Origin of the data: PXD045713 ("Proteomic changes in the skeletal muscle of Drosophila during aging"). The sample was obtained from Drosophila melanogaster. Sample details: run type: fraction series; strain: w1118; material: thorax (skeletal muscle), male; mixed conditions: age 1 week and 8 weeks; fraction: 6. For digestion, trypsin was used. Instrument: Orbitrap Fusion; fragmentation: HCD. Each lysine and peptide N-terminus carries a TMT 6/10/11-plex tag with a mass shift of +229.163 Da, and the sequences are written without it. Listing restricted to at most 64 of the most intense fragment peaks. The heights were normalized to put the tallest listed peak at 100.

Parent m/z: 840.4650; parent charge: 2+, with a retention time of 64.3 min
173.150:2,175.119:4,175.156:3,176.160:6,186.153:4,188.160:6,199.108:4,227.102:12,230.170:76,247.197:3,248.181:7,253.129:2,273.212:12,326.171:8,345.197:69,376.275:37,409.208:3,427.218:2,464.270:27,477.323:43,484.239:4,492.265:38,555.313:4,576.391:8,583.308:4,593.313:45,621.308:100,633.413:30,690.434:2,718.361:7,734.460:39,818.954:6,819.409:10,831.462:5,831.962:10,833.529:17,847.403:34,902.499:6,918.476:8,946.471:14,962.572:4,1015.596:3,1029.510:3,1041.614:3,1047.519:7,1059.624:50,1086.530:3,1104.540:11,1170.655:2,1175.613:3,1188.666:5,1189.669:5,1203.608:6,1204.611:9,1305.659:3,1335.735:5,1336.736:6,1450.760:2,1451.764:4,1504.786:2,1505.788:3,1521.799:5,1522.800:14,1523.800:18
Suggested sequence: DFEPEVTGVTK
Est. probability: 0.99
Modified residues: only the fixed ones; Molecular formula: C70[13C]8H124N14[15N]2O24; Calculated mass: 1678.9183 Da; Mass error: -1.7 ppm; Explained intensity: 86%; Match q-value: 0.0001; Residues the ladder does not order: none
Fragment matches: {"b3": 621.308, "whole tag": 230.170, "b1": 345.197, "y8": 1059.624, "a3": 593.313, "y2": 477.323, "y5": 734.460, "b2": 492.265, "y1": 376.275, "b5": 847.403, "y4": 633.413, "a2": 464.270, "y6": 833.529, "b6": 946.471, "int. EP": 227.102, "b8": 1104.540, "a5": 819.409, "precursor-H2O^2+ M+1": 831.962, "b9 M+1": 1204.611, "int. PEV": 326.171, "y3": 576.391, "a6": 918.476, "b7": 1047.519, "b4": 718.361, "y10 M+1": 1336.736, "b9": 1203.608, "y10": 1335.735, "precursor-H2O^2+": 831.462, "y9 M+1": 1189.669, "y9": 1188.666, "y7": 962.572, "int. PEVTG": 484.239, "int. EP-CO": 199.108, "int. PEVTGV": 583.308, "a9": 1175.613, "y8-H2O": 1041.614, "b7-H2O": 1029.510, "b8-H2O": 1086.530, "int. PEVT": 427.218, "y9-H2O": 1170.655}